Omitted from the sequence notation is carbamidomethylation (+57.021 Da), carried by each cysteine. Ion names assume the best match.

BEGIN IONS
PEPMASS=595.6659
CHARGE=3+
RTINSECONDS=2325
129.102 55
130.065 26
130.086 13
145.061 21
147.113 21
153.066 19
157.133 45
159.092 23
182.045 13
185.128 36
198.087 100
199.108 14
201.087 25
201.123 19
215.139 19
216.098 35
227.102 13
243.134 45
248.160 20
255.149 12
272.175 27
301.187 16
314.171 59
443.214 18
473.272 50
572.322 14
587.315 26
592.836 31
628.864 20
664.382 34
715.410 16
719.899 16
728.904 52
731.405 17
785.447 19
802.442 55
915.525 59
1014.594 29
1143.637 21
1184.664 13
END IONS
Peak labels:
| m/z | ion |
|---|---|
| 147.113 | y1 +K |
| 248.160 | y2 +T |
| 473.272 | y4 +PQ |
| 587.315 | y5 +N |
| 715.410 | y6 +K |
| 802.442 | y7 +S |
| 915.525 | y8 +L |
| 1014.594 | y9 +V |
| 1143.637 | y10 +E |
| 572.322 | y10++ |
| 628.864 | y11++ +L |
| 664.382 | y12++ +A |
| 728.904 | y13++ +E |
| 785.447 | y14++ +L |
| 145.061 | b2 +GS |
| 216.098 | b3 +A |
| 129.102 | y1-H2O |
| 130.086 | y1-NH3 |
| 719.899 | y13-H2O++ |
| 198.087 | b3-H2O |
| 157.133 | internal AL-CO |
| 185.128 | internal AL |
| 201.087 | internal EA |
| 201.123 | internal LS |
| 215.139 | internal LE-CO |
| 243.134 | internal LE |
| 314.171 | internal ALE |
| 443.214 | internal EALE |
Likeliest peptide: GSALEALEVLSKNPQTK
Match confidence: 0.99
Alternatives: none
Modifications: none
Molecular formula: C77H133N21O27
Calculated monoisotopic mass: 1783.9680 Da
Share of listed intensity explained: 81%
Cleavages seen: 14 of 16
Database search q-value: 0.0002
Source protein: Elongation factor Tu (tuf, B5Y989)
Position in protein: 173-189
Protein's organism: Coprothermobacter proteolyticus

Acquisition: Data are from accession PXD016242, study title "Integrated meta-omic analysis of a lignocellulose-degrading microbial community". Conditions of this sample: organism: SEM1b microbial consortium (Ruminiclostridium thermocellum, Coprothermobacter proteolyticus, Methanothermobacter thermautotrophicus and others); material: cells from culture; medium: spruce cellulose medium; time: 23 h. Cleavage enzyme: trypsin. Spectra from Q Exactive, fragmentation method HCD.